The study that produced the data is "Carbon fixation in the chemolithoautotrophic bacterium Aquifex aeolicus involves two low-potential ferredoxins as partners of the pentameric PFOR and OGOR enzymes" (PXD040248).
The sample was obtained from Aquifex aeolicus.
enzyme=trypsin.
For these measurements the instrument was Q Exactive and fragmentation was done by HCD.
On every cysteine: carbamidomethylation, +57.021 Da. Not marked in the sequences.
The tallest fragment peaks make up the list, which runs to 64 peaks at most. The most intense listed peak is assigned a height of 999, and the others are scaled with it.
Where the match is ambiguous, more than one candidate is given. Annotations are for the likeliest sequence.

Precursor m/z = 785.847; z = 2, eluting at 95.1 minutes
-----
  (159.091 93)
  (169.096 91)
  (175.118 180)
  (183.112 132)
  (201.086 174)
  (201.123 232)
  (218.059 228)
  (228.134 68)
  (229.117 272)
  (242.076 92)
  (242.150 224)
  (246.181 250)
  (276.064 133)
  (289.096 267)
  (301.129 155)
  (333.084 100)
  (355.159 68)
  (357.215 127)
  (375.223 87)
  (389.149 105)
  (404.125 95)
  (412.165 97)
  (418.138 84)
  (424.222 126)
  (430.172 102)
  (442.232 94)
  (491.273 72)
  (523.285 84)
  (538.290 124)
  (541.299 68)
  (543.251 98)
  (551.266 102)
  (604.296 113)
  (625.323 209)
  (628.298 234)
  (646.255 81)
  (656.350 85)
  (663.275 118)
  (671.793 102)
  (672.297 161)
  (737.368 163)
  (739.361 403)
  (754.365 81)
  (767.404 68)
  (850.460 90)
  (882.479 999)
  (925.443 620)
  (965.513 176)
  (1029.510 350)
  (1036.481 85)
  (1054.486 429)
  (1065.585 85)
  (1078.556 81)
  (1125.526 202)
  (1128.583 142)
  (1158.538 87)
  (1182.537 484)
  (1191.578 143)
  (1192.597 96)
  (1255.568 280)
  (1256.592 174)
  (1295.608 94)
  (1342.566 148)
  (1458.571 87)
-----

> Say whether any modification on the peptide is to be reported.
None to report.

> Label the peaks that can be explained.
246.181 -> y(2); 375.223 -> y(3); 538.290 -> y(4); 625.323 -> y(5); 739.361 -> y(6); 925.443 -> y(7); 1054.486 -> y(8); 1125.526 -> y(9); 1182.537 -> y(10); 1342.566 -> y(11); 671.793 -> y(11)(2+); 229.117 -> b(2); 389.149 -> b(3); 646.255 -> b(6); 357.215 -> y(3)-H2O; 1036.481 -> y(8)-H2O; 663.275 -> y(11)-NH3(2+); 201.123 -> a(2); 289.096 -> int CGA; 333.084 -> int DCG; 404.125 -> int DCGA; 412.165 -> int EWN-H2O; 418.138 -> int CGAE; 430.172 -> int EWN; 159.091 -> imm W; 672.297 -> y(11)(2+)+i

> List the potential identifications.
1. LDCGAEWNSYEVK (secure)

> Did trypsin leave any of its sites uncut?
Zero.

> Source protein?
Uncharacterized protein aq_1324 (aq_1324, O67344), residues 97 to 109.